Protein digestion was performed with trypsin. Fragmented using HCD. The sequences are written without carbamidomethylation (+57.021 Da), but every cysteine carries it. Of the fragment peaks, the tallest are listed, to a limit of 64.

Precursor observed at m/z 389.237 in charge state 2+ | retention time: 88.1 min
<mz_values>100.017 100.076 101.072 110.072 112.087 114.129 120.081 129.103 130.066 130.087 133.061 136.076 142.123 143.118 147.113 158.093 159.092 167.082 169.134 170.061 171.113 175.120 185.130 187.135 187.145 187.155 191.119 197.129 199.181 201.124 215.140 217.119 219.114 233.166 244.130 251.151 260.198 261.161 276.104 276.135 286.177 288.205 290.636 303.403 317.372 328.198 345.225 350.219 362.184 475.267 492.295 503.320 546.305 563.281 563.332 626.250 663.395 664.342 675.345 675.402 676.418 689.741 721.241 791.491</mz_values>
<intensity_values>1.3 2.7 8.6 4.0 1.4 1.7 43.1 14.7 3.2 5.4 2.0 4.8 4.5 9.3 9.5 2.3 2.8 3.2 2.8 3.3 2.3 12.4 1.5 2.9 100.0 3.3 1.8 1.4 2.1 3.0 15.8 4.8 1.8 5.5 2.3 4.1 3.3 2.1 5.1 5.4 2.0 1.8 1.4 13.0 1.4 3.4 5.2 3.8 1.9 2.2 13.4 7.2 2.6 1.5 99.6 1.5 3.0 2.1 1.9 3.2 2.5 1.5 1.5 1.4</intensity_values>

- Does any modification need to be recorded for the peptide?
  No, none to report.

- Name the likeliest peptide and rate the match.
  TIAFGIR (prob. 0.99)

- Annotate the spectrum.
  a2: 187.15
y5: 563.33
imm F: 120.08
b2: 215.14
y4: 492.30
y1: 175.12
internal GI-CO: 143.12
internal AFG: 276.14
y3: 345.23
y3-NH3: 328.20
y5-NH3: 546.31
y6: 676.42
internal GI: 171.11
y1-NH3: 158.09
y4-NH3: 475.27
b3: 286.18
internal AF-CO: 191.12
y2: 288.21
internal AF: 219.11
internal IA: 185.13
imm R-NH3: 112.09
b2-H2O: 197.13